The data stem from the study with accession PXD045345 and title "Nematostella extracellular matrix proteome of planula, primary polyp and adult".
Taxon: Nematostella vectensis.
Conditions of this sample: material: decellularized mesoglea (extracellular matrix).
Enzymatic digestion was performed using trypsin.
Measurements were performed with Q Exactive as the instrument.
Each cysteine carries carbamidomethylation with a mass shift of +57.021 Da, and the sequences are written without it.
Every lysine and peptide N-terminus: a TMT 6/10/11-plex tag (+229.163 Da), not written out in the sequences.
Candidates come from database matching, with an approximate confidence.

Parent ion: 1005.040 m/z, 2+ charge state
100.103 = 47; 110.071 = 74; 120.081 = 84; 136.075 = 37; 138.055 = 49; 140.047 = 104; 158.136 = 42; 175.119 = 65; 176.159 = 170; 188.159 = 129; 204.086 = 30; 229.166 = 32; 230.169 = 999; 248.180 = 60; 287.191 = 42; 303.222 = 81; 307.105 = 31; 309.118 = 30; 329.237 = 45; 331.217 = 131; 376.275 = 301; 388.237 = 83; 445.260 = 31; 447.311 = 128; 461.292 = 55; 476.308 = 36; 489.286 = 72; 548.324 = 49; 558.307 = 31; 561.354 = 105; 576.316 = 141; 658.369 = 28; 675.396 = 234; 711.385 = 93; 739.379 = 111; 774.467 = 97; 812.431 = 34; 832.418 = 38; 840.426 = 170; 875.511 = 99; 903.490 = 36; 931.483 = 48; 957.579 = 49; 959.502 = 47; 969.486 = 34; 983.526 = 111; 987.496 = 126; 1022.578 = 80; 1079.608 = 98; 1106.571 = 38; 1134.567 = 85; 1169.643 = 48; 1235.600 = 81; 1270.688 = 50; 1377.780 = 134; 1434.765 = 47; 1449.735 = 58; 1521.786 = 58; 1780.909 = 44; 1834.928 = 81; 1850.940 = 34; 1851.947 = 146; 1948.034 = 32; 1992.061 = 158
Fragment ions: 120.081 imm(F) | 136.075 imm(Y) | 230.169 whole tag | 303.222 a1 | 331.217 b1 | 376.275 y1 | 388.237 b2 | 447.311 y2 | 461.292 a3 | 489.286 b3 | 548.324 a4 | 558.307 b4-H2O | 561.354 y3 | 576.316 b4 | 658.369 y4-NH3 | 675.396 y4 | 711.385 a5 | 739.379 b5 | 774.467 y5 | 812.431 a6 | 840.426 b6 | 875.511 y6 | 959.502 a7 | 969.486 b7-H2O | 987.496 b7 | 1022.578 y7 | 1106.571 a8 | 1134.567 b8 | 1169.643 y8 | 1235.600 b9 | 1270.688 y9
Putative IDs:
- TGTSYTFFTVNNAK 0.99
Modified residues: only the fixed ones | Elemental formula: C86[13C]8H143N19[15N]2O27 | Theoretical neutral mass: 2008.0671 Da | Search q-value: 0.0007 | Observed mass: 2008.065 Da | Residues the ladder does not order: none